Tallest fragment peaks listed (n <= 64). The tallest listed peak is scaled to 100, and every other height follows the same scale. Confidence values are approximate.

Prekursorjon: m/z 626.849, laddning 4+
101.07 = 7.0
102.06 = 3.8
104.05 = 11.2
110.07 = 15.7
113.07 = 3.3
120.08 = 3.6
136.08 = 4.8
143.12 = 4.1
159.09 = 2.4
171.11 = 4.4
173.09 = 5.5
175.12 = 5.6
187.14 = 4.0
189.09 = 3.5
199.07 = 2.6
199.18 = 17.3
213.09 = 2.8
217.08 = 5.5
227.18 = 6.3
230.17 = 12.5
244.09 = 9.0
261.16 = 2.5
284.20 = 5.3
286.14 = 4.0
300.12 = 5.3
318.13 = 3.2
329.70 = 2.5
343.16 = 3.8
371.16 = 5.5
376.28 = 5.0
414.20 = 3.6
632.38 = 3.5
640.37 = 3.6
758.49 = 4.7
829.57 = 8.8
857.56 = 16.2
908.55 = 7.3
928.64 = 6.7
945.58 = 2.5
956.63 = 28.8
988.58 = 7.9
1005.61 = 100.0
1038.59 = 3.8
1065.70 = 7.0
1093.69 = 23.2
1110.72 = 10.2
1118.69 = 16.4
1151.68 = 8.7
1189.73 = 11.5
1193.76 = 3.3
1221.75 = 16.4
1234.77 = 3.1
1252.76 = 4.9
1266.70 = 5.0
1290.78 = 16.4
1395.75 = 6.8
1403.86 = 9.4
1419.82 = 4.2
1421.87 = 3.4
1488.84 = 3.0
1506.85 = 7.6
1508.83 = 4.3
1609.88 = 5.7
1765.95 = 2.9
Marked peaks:
175.12  y1
908.55  y6
1005.61  y7
1118.69  y8
1189.73  y9
1290.78  y10
1419.82  y11
1506.85  y12
1765.95  y15
227.18  b2
284.20  b3
640.37  b6
988.58  y7-NH3
1488.84  y12-H2O
199.18  a2
143.12  int(IG-CO)
171.11  int(IG)
173.09  int(TA)
189.09  int(SE-CO)
199.07  int(SE-H2O)
217.08  int(SE)
244.09  int(DQ)
286.14  int(GLD)
300.12  int(SET-H2O)
318.13  int(SET)
343.16  int(DQV)
414.20  int(GLDQ)
101.07  imm(Q)
102.06  imm(E)
104.05  imm(M)
120.08  imm(F)
230.17  cleaved tag
Best candidate: IIGLDQVAGMSETALPGAFK[TMT6plex]TR [99%]
Modified residues: a TMT 6/10/11-plex tag on K20; Matched intensity: 57%; Cleavages seen: 12 of 21; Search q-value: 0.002; Observed mass: 2503.367 Da; Order taken from the database: L4-Q6, A8-M10, G17-T21

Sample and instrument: Source species: Homo sapiens. Conditions of this sample: strain: iPSC line with NKX2-1 GFP and SFTPC tdTomato reporters; material: iPSC-derived alveolar epithelial type 2 cells; genotype: doxycycline-inducible KRAS G12D in AAVS1; extract: whole proteome; tmt mix: doxycycline vs vehicle. The peptides come from proteins digested with trypsin. MS/MS acquired on Q Exactive HF-X. Fragment m/z values are singly charged equivalents where a charge could be assigned, and as recorded otherwise.